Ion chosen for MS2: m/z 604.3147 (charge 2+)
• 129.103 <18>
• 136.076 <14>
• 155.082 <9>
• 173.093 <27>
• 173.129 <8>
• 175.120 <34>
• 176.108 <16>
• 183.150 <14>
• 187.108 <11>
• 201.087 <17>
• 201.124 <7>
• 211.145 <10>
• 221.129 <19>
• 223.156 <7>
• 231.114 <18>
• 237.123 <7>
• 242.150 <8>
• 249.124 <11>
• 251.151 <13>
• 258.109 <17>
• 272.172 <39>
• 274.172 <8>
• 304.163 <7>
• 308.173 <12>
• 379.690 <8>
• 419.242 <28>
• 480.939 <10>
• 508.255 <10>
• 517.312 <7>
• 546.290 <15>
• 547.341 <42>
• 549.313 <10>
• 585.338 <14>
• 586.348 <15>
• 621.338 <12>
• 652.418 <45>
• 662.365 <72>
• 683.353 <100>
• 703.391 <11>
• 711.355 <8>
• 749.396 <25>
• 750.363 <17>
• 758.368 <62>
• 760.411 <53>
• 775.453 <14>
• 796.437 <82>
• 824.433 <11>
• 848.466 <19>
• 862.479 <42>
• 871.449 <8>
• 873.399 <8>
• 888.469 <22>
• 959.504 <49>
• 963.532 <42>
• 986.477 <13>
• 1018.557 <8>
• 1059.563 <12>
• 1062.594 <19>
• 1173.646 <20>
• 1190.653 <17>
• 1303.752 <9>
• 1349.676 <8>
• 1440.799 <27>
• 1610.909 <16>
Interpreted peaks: {"y1": 175.120, "a2": 221.129, "b2-18": 231.114, "b2": 249.124, "y4": 517.312, "y5": 703.391, "y6": 760.411, "y7-17": 871.449, "y7": 888.469, "y8": 959.504}
Suggested sequence: FTAQGWQLTR (very strong)
Explained intensity: 17%
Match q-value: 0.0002
Protein match: Peptide synthase (SRIMR7_40015, A0ABY3ZDG6)
Residues: 170-179
Neutral mass: 1206.615 Da
Order taken from the database: F1-T2, Q7-T9

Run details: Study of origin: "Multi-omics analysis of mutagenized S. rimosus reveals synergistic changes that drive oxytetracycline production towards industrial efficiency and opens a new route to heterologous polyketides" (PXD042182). Derived from Streptomyces rimosus subsp. rimosus. Sample conditions: material: cells. The peptides result from digestion with trypsin. Source instrument: Q Exactive HF. Peaks come from MaxQuant's processed lists, in which most multiply charged fragments are given as 1+.